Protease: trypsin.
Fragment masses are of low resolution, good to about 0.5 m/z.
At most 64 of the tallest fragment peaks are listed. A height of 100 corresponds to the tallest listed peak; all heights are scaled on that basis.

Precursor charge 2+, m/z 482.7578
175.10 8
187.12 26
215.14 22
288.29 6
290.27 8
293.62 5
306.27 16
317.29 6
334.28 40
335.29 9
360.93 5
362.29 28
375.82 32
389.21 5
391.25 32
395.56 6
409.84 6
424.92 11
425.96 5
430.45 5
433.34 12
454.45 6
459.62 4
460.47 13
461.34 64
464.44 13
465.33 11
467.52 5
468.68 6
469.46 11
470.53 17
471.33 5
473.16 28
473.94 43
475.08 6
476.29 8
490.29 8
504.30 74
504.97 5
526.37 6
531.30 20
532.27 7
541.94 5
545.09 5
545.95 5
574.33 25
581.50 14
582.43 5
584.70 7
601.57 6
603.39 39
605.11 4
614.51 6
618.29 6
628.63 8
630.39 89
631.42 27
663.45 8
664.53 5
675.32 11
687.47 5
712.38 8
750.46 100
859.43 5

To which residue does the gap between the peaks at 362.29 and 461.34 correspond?
The spacing comes out at 99.05. That corresponds to valine (V), residue mass 99.07.

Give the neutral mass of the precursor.
Neutral mass: 963.501 Da; formula: (m/z − 1.00728) × 2.

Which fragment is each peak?
750.46 y6; 504.30 y4; 461.34 b4; 473.94 prec-H2O++; 334.28 a3; 603.39 y5; 375.82 y6++; 391.25 y3; 362.29 b3; 187.12 a2; 574.33 b5; 215.14 b2; 675.32 b6; 175.10 y1; 290.27 y2

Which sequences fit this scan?
DVFVITDR
ID confidence: 99%

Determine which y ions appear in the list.
y1, y2, y3, y4, y5 and y6.

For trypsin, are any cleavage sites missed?
It has none.

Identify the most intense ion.
m/z 750.46 is labelled y6, which refers to the last 6 residues (FVITDR), charge 1+.

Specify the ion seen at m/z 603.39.
The peak at m/z 603.39 belongs to y5, i.e. the last 5 residues (VITDR), charge 1+.